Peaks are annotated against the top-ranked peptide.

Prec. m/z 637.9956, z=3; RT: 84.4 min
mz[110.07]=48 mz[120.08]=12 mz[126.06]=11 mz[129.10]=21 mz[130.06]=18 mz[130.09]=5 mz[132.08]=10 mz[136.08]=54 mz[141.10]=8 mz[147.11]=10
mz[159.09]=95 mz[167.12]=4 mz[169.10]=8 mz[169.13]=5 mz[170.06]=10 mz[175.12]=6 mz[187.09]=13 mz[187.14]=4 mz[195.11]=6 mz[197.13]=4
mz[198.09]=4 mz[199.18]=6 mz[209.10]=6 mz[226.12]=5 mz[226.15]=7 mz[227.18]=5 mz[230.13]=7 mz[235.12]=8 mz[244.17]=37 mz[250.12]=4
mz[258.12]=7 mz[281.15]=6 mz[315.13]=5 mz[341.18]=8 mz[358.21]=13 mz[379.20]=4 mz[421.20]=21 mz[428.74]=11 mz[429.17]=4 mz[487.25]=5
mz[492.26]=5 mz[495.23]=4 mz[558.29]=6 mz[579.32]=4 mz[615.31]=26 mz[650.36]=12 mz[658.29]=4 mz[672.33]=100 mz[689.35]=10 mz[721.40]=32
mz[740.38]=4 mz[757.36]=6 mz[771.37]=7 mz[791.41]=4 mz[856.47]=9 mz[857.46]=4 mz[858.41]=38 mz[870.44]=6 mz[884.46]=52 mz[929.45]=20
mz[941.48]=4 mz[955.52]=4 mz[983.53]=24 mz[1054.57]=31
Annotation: y1 = 147.11; y2 = 244.17; y3 = 358.21; y4 = 487.25; y5 = 558.29; y6 = 615.31; y7 = 672.33; y8 = 858.41; y9 = 929.45; b2 = 227.18; b6 = 579.32; b7 = 650.36; b8 = 721.40; b9 = 884.46; b10 = 983.53; b10(2+) = 492.26; b11 = 1054.57; y1-H2O = 129.10; y1-NH3 = 130.09; y2-H2O = 226.15; y3-NH3 = 341.18; y8-NH3(2+) = 421.20; a2 = 199.18; a9 = 856.47; int(AW-CO) = 230.13; int(AW) = 258.12; int(AEN) = 315.13; imm H = 110.07; imm Y = 136.08; imm W = 159.09
Call: LLASHGAAYVAWGGAENPK
ID confidence: 99%
Elemental formula: C87H130N24O25
Precursor mass error: +0.6 ppm
Share of listed intensity explained: 76%
Observed mass: 1910.965 Da

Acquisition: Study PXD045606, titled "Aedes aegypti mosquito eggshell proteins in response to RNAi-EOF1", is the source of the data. Sample source (organism): Aedes aegypti aegypti. Aedes aegypti females were injected with dsRNA against eggshell organizing factor 1 (EOF1) or a firefly luciferase control, then blood fed. Eggshells from mature follicles were isolated and their proteins compared by proteomics to find proteins changed by EOF1 knockdown. Eggshells enriched by Dounce homogenization and filtration, extracted in 6 M guanidine HCl, ethanol precipitated, run 1 cm into SDS-PAGE gel, in-gel trypsin/LysC digestion, Q Exactive Plus nanoESI LC-MS/MS. Experimental condition: material: eggshell from mature ovarian follicles; extract: 6 M guanidine hydrochloride extraction, gel band; time: 4 days after blood meal. Protease for the digest: trypsin. Mass spectrometer used: Q Exactive Plus.